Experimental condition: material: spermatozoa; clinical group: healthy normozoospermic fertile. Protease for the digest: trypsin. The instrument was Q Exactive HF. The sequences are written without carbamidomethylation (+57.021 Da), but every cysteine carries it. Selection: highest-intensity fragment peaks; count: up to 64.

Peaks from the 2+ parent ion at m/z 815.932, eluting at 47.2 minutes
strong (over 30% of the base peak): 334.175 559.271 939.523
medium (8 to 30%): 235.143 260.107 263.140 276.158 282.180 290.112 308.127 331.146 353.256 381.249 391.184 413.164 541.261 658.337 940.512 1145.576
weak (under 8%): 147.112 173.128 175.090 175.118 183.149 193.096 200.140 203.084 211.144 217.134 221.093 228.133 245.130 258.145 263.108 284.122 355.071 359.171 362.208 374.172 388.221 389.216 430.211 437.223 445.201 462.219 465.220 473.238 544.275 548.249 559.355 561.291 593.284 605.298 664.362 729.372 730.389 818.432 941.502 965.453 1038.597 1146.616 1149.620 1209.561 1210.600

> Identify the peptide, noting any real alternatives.
YVAMQVPIAVPADEK (99%)

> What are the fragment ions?
147.112 y1; 175.090 AM-CO internal; 183.149 PI-CO internal; 203.084 AM internal; 211.144 PI internal; 235.143 a2; 245.130 b2-H2O; 258.145 y2-H2O; 260.107 MQ internal; 263.140 b2; 276.158 y2; 282.180 PIA internal; 331.146 AMQ internal; 334.175 b3; 381.249 VPIA internal; 391.184 y3; 430.211 VAMQ internal; 437.223 a4; 445.201 y4-NH3; 462.219 y4; 465.220 b4; 541.261 y5-H2O; 559.271 y5; 593.284 b5; 658.337 y6; 729.372 y7; 939.523 y9; 1038.597 y10; 1149.620 y11-NH3

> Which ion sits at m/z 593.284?
m/z 593.284 is due to b5, that is, the first 5 residues (YVAMQ), charge 1+.